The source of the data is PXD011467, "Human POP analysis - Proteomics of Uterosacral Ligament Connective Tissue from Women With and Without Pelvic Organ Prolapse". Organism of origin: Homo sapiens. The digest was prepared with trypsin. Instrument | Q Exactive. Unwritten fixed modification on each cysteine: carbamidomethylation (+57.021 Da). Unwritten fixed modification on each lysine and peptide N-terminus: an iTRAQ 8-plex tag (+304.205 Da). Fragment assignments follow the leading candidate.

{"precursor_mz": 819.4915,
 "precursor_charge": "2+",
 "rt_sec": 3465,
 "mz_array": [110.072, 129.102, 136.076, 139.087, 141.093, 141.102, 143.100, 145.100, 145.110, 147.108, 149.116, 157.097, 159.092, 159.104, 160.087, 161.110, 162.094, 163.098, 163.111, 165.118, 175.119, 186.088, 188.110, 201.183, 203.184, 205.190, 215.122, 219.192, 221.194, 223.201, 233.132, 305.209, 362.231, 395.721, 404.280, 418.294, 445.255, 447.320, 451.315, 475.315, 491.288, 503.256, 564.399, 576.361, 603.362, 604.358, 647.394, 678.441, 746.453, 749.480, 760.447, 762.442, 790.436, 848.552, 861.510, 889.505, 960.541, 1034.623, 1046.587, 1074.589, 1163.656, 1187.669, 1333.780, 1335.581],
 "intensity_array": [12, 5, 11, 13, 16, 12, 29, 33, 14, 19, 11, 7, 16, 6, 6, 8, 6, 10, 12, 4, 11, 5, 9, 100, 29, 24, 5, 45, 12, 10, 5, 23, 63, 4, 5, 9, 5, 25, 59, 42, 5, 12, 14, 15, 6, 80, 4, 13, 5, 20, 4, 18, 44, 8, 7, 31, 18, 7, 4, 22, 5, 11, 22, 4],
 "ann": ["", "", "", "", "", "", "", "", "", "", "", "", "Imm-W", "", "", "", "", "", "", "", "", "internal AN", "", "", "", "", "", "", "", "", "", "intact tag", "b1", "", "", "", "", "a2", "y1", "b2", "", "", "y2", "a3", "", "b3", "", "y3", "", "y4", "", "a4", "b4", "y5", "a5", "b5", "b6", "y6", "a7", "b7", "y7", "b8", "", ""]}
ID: GLEWVANIK
How sure: almost certain
Molecular formula: C62[13C]14H124N18[15N]2O19 | Monoisotopic mass: 1636.9762 Da | Error: -4.7 ppm | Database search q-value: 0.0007 | Protein: Immunoglobulin heavy variable 3-7 (IGHV3-7, P01780) | Protein positions: 63-71 | Residues the ladder does not order: none